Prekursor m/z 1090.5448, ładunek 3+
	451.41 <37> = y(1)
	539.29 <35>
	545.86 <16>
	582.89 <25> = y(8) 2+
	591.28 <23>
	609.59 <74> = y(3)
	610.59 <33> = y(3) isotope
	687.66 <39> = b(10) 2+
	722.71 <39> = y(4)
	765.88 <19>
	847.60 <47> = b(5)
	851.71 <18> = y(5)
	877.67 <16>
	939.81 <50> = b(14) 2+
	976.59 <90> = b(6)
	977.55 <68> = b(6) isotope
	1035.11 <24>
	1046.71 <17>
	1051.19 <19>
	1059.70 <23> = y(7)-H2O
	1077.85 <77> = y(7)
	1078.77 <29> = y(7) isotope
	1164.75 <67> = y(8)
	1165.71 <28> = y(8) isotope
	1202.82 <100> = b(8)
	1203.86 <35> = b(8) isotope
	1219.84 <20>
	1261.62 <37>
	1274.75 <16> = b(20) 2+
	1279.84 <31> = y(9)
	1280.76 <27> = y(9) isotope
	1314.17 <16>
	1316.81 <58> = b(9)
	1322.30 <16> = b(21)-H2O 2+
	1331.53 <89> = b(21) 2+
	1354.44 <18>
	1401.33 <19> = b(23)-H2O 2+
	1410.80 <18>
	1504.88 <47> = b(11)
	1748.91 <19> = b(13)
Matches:
  (tmtpro)-NEDLAELLNGMDEELDSPEELGTK(tmtpro) 99%
PTMs: a TMTpro tag on the N-terminus and a TMTpro tag on K24
Error: -0.9 ppm
Share of listed intensity explained: 81%
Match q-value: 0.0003
Protein: Ankyrin-3 (Ank3, G5E8K5)
Protein positions: 1098-1121
Precursor neutral mass: 3268.613 Da
Stretches of unproven order: N1-A5, D12-E13, P18-E19, G22-T23

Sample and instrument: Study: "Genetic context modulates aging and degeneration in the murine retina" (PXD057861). Sample from Mus musculus. The digest was prepared with trypsin. Fragmentation: CID; instrument: Orbitrap Eclipse. The fragment scans are low resolution (about ±0.5 m/z).